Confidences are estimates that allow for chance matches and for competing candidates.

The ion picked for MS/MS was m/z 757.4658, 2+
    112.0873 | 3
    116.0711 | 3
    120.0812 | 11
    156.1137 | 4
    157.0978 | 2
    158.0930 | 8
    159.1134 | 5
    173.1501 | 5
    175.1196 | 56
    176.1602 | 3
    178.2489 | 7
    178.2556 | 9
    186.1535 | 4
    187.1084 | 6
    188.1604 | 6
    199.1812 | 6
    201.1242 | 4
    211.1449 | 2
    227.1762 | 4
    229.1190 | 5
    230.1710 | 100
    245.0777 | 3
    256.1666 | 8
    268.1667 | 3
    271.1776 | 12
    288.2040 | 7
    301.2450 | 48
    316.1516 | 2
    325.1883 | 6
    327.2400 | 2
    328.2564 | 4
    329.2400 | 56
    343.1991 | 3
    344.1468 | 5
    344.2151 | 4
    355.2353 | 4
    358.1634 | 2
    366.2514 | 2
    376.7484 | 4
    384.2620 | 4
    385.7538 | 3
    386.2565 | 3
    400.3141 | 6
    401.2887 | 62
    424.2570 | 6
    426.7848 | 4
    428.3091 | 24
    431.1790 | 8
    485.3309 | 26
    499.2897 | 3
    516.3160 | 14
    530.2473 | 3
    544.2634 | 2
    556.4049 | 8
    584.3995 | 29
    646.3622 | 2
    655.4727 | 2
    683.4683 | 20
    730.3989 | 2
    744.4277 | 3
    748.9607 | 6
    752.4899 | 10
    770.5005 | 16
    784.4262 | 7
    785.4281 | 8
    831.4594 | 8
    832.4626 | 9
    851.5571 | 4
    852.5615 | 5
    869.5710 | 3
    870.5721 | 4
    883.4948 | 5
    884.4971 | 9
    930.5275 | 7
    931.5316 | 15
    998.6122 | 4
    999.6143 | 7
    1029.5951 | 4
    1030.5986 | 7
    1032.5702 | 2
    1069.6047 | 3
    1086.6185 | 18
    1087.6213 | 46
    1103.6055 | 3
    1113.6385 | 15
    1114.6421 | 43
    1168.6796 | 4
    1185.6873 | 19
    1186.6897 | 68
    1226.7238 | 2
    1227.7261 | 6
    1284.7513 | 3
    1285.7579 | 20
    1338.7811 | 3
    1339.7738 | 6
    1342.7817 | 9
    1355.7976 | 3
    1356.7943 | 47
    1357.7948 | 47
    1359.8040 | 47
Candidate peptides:
1. (+229.16)-VVGVVSVEDLLR - high, 99%
Modified residues: a TMT 6/10/11-plex tag on the N-terminus | Formula: C65[13C]4H121N16[15N]O20 | Theoretical neutral mass: 1512.9078 Da | Precursor error: +6.1 ppm | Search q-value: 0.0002 | Measured neutral mass: 1512.917 Da | Stretches of unproven order: none
Marked peaks: 112.0873: imm. R-NH3; 157.0978: internal VG; 158.0930: y1-NH3; 159.1134: internal VS-CO; 175.1196: y1; 187.1084: internal VS; 199.1812: internal LL-CO; 201.1242: internal VE-CO; 227.1762: internal LL; 229.1190: internal VE; 230.1710: whole tag; 245.0777: internal ED; 256.1666: internal VGV; 271.1776: y2-NH3; 288.2040: y2; 301.2450: a1; 316.1516: internal SVE; 329.2400: b1; 343.1991: internal GVVS; 344.1468: internal VED; 355.2353: internal VGVV; 358.1634: internal EDL; 384.2620: y3-NH3; 400.3141: a2; 401.2887: y3; 428.3091: b2; 431.1790: internal SVED; 485.3309: b3; 499.2897: y4-NH3; 516.3160: y4; 556.4049: a4; 584.3995: b4; 655.4727: a5; 683.4683: b5; 744.4277: y6; 752.4899: b6-H2O; 770.5005: b6; 831.4594: y7; 851.5571: b7-H2O; 869.5710: b7; 930.5275: y8; 998.6122: b8; 1029.5951: y9; 1086.6185: y10; 1113.6385: b9; 1185.6873: y11; 1226.7238: b10

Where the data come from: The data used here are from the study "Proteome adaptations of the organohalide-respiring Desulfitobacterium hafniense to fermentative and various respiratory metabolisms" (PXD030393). The specimen is from Desulfitobacterium hafniense DCB-2. Recorded for this sample: strain: DCB-2; material: cells; extract: OFF-Gel peptide fraction; fraction: 02. Peptides were produced with trypsin as the protease. MS2 spectra: HCD, acquired on Orbitrap Fusion Lumos.